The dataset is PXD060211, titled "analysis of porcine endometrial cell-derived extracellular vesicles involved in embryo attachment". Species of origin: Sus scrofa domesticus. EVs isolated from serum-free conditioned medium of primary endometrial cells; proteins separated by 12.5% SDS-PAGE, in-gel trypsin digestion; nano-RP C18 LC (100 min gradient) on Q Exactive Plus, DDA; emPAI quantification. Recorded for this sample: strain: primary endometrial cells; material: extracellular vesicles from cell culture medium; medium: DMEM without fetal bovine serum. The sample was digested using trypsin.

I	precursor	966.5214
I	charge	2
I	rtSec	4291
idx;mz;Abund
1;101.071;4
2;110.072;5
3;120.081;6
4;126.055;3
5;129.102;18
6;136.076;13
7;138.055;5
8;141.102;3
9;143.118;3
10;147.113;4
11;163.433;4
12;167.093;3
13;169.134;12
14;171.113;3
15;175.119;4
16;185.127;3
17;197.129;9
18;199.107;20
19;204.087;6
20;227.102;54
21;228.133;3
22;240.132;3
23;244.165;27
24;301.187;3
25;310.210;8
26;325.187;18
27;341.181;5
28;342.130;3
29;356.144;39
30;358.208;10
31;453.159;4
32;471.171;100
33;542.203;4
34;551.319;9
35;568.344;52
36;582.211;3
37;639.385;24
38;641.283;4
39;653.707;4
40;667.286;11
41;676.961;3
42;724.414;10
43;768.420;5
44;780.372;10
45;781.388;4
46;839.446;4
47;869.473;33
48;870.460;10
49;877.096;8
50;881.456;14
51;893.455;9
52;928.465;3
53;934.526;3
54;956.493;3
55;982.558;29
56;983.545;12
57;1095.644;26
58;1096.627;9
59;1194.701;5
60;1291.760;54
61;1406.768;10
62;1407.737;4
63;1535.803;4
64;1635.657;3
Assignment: VAPEES[Formyl]PVLLTEAPLNPK (confidence 70%) / [Formyl]-VAPEESPVLLTEAPLNPK (confidence 20%)
Neutral mass: 1931.028 Da
Annotation, assuming the first: 129.10 is y1-18, 143.12 is a2, 147.11 is y1, 169.13 is int(PV-28), 171.11 is b2, 197.13 is int(PV), 199.11 is int(PE-28), 227.10 is int(PE), 228.13 is int(LN), 244.17 is y2, 310.21 is int(PVL), 325.19 is int(PLN), 341.18 is y3-17, 342.13 is int(ES[Formyl]P), 356.14 is int(PEE), 358.21 is y3, 471.17 is int(PEES[Formyl]), 551.32 is y5-17, 568.34 is y5, 639.39 is y6, 641.28 is b6, 768.42 is y7, 869.47 is y8, 881.46 is y16^2, 982.56 is y9, 1095.64 is y10, 1194.70 is y11, 1291.76 is y12, 1406.77 is y13, 1535.80 is y14